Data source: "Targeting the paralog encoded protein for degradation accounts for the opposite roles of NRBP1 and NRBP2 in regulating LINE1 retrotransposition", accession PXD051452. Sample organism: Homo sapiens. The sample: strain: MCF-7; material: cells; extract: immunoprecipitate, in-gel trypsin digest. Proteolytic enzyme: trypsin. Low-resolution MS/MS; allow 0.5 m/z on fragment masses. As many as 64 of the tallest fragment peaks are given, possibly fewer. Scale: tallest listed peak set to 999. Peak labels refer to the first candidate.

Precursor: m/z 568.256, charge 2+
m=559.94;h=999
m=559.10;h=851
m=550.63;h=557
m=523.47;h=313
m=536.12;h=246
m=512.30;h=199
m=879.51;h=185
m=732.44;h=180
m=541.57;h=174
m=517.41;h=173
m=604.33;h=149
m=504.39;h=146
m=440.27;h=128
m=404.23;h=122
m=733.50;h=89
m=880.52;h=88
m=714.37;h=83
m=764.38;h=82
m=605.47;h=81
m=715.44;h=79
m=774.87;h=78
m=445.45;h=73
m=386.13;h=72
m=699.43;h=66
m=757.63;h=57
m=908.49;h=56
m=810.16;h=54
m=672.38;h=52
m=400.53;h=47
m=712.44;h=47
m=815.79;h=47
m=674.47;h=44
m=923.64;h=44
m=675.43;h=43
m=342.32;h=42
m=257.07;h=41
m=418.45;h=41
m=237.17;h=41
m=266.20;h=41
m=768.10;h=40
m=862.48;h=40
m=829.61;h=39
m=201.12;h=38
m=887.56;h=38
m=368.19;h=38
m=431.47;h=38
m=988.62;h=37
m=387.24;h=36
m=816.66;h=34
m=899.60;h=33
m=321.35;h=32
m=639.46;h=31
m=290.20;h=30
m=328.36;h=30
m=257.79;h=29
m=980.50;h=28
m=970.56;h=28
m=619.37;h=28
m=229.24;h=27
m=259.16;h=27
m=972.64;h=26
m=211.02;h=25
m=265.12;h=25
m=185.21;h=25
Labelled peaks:
  229.24 a_2
  290.20 y_2
  404.23 b_3 or y_3
  440.27 y_7^2+
  517.41 y_4
  559.10 parent-18^2+
  604.33 y_5
  619.37 b_5
  714.37 b_6-18
  732.44 y_6 or b_6
  862.48 y_7-17
  879.51 y_7
  880.52 y_7 isotope
  980.50 y_8
Call: (+26.02)-ETM(+15.99)QSLNDR (0.85)
PTMs: an acetaldehyde adduct on the N-terminus and oxidation on M3 | Theoretical neutral mass: 1134.4975 Da | Cleavages seen: 5 of 8 | Residues the ladder does not order: M3-Q4, L6-N7, D8-R9